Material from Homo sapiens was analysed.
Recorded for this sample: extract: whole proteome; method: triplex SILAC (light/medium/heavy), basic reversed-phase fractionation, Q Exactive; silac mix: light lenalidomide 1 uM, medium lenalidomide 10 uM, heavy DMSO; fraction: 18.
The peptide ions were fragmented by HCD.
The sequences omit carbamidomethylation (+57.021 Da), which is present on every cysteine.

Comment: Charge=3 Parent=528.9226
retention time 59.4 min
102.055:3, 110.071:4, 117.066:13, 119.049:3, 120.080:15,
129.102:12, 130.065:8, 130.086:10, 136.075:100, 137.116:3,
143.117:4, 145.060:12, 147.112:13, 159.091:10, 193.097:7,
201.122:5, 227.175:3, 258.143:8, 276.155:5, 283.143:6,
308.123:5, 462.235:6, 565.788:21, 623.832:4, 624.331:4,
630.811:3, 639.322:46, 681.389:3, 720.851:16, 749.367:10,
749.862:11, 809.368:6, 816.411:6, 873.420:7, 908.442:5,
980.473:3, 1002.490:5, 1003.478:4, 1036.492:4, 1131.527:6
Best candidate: SGYFTRPWQWEK
Confidence: 0.99
Modifications: none
Molecular formula: C76H101N19O19
Error: -3.9 ppm
Protein match: Serine hydrolase RBBP9 (RBBP9, O75884)
Residues: 111-122
Measured neutral mass: 1583.746 Da
Order taken from the database: T5-R6, P7-Q9
Fragment ions: 102.055 is imm. E, 117.066 is a2, 120.080 is imm. F, 129.102 is y1-H2O, 130.086 is y1-NH3, 136.075 is imm. Y, 145.060 is b2, 147.112 is y1, 159.091 is imm. W, 258.143 is y2-H2O, 276.155 is y2, 308.123 is b3, 462.235 is y3, 565.788 is y8++, 630.811 is y9-NH3++, 639.322 is y9++, 720.851 is y10++, 749.367 is y11++, 749.862 is y11++ iso1, 873.420 is y6